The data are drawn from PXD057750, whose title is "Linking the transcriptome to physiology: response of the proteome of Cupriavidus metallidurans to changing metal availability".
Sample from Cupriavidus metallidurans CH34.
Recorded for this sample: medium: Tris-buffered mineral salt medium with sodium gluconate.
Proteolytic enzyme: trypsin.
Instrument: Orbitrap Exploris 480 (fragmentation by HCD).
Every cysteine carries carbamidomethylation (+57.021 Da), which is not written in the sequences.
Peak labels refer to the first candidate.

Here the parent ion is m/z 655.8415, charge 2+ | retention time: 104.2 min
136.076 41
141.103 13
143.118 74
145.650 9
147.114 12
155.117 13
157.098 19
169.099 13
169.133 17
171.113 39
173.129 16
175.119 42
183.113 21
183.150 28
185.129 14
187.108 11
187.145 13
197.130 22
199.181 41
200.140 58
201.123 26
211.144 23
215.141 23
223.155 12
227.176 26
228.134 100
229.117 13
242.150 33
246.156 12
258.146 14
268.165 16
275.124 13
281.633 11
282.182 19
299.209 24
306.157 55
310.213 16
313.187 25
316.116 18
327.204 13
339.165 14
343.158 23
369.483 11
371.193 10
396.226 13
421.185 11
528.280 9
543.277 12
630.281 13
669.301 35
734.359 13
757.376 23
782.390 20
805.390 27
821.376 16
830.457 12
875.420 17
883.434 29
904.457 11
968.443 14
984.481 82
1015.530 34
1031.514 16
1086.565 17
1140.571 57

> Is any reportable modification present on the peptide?
No modification to report.

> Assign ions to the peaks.
143.118 (a2) | 171.113 (b2) | 175.119 (y1) | 200.140 (a3) | 228.134 (b3) | 258.146 (int. GVT) | 299.209 (a4) | 306.157 (y2) | 327.204 (b4) | 421.185 (y3) | 669.301 (y5) | 782.390 (y6) | 883.434 (y7) | 984.481 (y8) | 1140.571 (y10)

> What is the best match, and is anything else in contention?
AVGVTTIFTDMR (confidence 99%)

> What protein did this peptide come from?
HAD-superfamily hydrolase, subfamily IA (Rmet_0110, Q1LS80), residues 209 to 220.

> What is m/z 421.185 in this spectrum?
m/z 421.185, ion y3, the last 3 residues (DMR), charge 1+.

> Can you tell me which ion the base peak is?
m/z 228.134 corresponds to b3, i.e. the first 3 residues (AVG), charge 1+.

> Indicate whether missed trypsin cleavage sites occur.
It has none.